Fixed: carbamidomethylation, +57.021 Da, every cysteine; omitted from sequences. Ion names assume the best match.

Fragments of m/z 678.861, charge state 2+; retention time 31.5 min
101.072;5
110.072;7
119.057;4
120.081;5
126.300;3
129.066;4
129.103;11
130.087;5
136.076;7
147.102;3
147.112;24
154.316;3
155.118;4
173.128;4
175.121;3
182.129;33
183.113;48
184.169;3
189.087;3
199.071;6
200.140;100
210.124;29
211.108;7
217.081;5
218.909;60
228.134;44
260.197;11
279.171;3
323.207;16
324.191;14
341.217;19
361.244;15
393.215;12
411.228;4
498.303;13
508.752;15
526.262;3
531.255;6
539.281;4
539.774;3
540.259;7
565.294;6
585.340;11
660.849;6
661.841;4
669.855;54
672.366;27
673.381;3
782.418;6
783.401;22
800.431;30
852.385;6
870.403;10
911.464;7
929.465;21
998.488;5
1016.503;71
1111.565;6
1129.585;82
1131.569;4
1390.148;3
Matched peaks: y1 +K at 147.112, y2 +L at 260.197, y3 +T at 361.244, y4 +H at 498.303, y5 +S at 585.340, y6 +S at 672.366, y7 +Q at 800.431, y8 +E at 929.465, y9 +S at 1016.503, y9(2+) at 508.752, y10 +L at 1129.585, y10(2+) at 565.294, b2 +QV at 228.134, b3 +L at 341.217, y1-18 at 129.103, y1-17 at 130.087, y7-18 at 782.418, y7-17 at 783.401, y8-18 at 911.464, y9-18 at 998.488, y10-18 at 1111.565, b2-18 at 210.124, b2-17 at 211.108, b3-18 at 323.207, b3-17 at 324.191, b4-17 at 411.228, b5-18 at 539.281, b5-17 at 540.259, a1 at 101.072, a2 at 200.140, precursor-18(2+) at 669.855, SE-28 internal at 189.087, SE-18 internal at 199.071, SE internal at 217.081, H immonium at 110.072
Call: QVLSEQSSHTLK
Assignment confidence: very strong
Modifications: none
Theoretical neutral mass: 1355.7045 Da
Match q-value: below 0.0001
Precursor neutral mass: 1355.707 Da
Order not fixed by the main ion series: Q1-V2

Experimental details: The origin of the sample is Drosophila melanogaster. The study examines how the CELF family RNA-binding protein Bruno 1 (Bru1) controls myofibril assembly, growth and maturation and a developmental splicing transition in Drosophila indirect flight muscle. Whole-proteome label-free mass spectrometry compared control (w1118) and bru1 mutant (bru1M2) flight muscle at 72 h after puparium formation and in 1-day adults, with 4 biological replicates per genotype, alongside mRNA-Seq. The digesting enzyme was trypsin. Precursors were fragmented using HCD; instrument: Q Exactive HF.